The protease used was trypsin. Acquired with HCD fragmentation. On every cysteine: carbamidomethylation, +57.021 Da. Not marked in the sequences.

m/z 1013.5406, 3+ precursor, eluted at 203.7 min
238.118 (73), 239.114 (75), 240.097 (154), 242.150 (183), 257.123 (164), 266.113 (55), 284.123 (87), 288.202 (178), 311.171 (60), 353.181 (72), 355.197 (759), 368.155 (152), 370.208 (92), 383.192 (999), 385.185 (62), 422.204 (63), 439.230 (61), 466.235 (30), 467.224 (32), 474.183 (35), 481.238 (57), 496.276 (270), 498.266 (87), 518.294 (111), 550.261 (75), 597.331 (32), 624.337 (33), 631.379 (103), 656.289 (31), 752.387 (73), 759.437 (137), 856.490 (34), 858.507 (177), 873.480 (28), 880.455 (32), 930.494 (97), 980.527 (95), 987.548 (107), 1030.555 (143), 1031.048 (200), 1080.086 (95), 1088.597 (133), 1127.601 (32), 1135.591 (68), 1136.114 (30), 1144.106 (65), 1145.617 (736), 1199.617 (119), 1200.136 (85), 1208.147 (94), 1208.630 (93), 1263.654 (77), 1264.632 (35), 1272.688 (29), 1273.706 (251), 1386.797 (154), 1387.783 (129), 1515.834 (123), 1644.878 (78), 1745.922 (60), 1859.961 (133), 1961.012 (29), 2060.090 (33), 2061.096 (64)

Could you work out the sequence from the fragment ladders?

Taking the precursor at m/z 1013.5406 with its charge of 3+, we get a neutral mass of 3037.600 Da.

y series read C-terminus first; origin at water plus a proton (19.018):
y2 288.202: +269.184 = perhaps L/I + R (order unknown)
y4 518.294: +230.092 = perhaps E + T, or M + V (order unknown)
y5 631.379: +113.085 = L/I
y6 759.437: +128.058 = Q
y7 858.507: +99.070 = V
y8 987.548: +129.041 = E
y9 1088.597: +101.049 = T
y10 1145.617: +57.020 = G
y11 1273.706: +128.089 = K
y12 1386.797: +113.091 = L/I
y13 1515.834: +129.037 = E
y14 1644.878: +129.044 = E
y15 1745.922: +101.044 = T
y16 1859.961: +114.039 = N
y18 2060.090: +200.129 = perhaps L/I + S, or T + V (order unknown)
Final y -> MH+: 978.52 = a gap that this step does not resolve

b ions: N-terminus first, starting mass one proton (1.007):
b? 284.123: +283.116 = perhaps P + W (order unknown)
b? 383.192: +99.069 = V
b? 496.276: +113.084 = L/I
b? 624.337: +128.061 = Q
b? 752.387: +128.050 = Q
b? 880.455: +128.068 = Q

Across the two ladders, b 880.455 to the complement of y 2060.090: 99.07 = V

What the steps support is {283.116}VLQQQV{200.129}NTEELKGTEVQL{230.092}{269.184}; they leave the rest open. Each L may be isoleucine.

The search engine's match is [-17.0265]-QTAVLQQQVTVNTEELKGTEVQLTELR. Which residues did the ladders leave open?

[-17.0265]-QTA accounts for the 283.116 gap (calc. 283.117).
TV accounts for the 200.129 gap (calc. 200.116).
TE accounts for the 230.092 gap (calc. 230.090).
LR accounts for the 269.184 gap (calc. 269.185).
Whole peptide: calculated 3037.593 Da, measured 3037.600.

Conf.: secure
Assignments: 242.150 = internal LQ, 257.123 = internal QQ, 266.113 = b3-H2O, 284.123 = b3, 288.202 = y2, 355.197 = a4, 370.208 = internal LQQ, 383.192 = b4, 385.185 = internal QQQ, 474.183 = internal NTEE, 496.276 = b5, 498.266 = internal LQQQ, 518.294 = y4, 624.337 = b6, 631.379 = y5, 752.387 = b7, 759.437 = y6, 858.507 = y7, 873.480 = y15(2+), 880.455 = b8, 930.494 = y16(2+), 987.548 = y8, 1030.555 = y18(2+), 1031.048 = y18(2+) isotope, 1080.086 = y19(2+), 1088.597 = y9, 1127.601 = y10-H2O, 1135.591 = y20-NH3(2+), 1144.106 = y20(2+), 1145.617 = y10, 1199.617 = y21-NH3(2+), 1208.147 = y21(2+), 1263.654 = y22-NH3(2+), 1273.706 = y11, 1386.797 = y12, 1515.834 = y13, 1644.878 = y14, 1745.922 = y15, 1859.961 = y16, 2060.090 = y18, 2061.096 = y18 isotope